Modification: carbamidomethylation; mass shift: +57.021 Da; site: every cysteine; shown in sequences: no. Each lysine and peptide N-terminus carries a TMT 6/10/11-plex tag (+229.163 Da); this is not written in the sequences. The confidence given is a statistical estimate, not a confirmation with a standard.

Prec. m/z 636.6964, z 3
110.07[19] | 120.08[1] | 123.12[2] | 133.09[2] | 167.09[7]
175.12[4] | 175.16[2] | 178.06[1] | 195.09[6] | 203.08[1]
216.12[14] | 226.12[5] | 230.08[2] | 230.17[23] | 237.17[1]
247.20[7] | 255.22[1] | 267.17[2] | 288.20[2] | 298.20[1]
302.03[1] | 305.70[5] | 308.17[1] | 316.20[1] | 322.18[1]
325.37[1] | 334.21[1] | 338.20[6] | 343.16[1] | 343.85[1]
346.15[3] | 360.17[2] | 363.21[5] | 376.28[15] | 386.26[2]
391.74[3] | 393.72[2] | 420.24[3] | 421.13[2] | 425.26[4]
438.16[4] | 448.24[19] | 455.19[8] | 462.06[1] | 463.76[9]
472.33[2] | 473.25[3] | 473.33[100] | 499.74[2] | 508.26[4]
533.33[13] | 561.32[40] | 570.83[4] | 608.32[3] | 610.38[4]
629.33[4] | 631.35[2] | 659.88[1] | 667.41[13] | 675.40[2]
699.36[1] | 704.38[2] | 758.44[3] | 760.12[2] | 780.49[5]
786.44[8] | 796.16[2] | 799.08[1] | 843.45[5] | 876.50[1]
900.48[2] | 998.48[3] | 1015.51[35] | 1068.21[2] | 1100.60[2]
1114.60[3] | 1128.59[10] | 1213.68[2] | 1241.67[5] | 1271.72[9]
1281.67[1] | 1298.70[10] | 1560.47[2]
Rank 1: W(+31.99)LPQNDLLGHPK (low); W(+31.99)IPQNDLLGHPK (very low)
Leucine and isoleucine cannot be told apart here.
Precursor neutral mass: 1907.067 Da
Labelled peaks under the best match: 473.33 [y2], 561.32 [b2], 1015.51 [b6], 230.17 [tag ion], 110.07 [Imm-H], 448.24 [b1], 376.28 [y1], 533.33 [a2], 667.41 [y4], 1128.59 [b7], 1298.70 [b9], 786.44 [b4], 455.19 [int PQND], 167.09 [int GH-CO], 195.09 [int GH], 1241.67 [b8], 780.49 [y5], 226.12 [int PQ], 305.70 [y3++], 610.38 [y3], 420.24 [a1], 758.44 [a4], 998.48 [b6-NH3], 1100.60 [a7], 230.08 [int ND], 1213.68 [a8], 900.48 [b5], 343.16 [int NDL], 237.17 [y2++], 1281.67 [b9-NH3], 308.17 [int LGH], 334.21 [y4++]

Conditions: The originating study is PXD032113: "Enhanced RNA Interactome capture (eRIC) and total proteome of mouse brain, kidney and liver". In terms of species, the sample is from Mus musculus. Sample details: strain: C57BL/6J; genotype: wild type. Enzyme used for proteolysis: trypsin. Spectra were acquired on Orbitrap Fusion Lumos.